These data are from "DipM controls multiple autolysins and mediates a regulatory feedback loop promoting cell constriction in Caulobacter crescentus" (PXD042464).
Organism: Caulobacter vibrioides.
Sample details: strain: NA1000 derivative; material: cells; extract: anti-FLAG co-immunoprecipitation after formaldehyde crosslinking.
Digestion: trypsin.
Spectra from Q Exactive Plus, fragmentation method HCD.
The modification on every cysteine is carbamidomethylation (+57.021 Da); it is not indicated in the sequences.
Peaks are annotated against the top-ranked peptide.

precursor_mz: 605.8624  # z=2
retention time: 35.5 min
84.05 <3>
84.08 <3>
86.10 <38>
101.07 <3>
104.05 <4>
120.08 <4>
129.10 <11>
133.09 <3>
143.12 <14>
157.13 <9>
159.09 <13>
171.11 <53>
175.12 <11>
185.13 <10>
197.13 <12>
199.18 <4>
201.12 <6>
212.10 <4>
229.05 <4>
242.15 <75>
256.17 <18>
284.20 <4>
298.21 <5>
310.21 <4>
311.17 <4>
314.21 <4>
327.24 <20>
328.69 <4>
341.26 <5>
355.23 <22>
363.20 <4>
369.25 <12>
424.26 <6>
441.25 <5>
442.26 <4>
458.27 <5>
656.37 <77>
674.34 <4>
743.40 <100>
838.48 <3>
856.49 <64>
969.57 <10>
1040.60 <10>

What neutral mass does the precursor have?
By the relation M = (m/z − 1.00728) × 2, M is 1209.710 Da.

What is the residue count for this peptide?
12 residues.

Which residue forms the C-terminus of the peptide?
Arginine (R)

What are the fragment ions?
175.12 → y1+ +R
458.27 → y4+ +PVS
656.37 → y6+ +PT
328.69 → y6++
743.40 → y7+ +S
856.49 → y8+ +L
969.57 → y9+ +L
1040.60 → y10+ +A
171.11 → b2+ +VA
242.15 → b3+ +A
355.23 → b4+ +L
441.25 → y4-NH3+
363.20 → y7-H2O++
838.48 → y8-H2O+
143.12 → a2+
327.24 → a4+
157.13 → internal-AL-CO
185.13 → internal-AL
197.13 → internal-PV
201.12 → internal-LS
256.17 → internal-AAL
298.21 → internal-ALL
369.25 → internal-AALL
86.10 → imm(L/I)

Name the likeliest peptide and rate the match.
{"VAALLSPTPVSR": "99%"}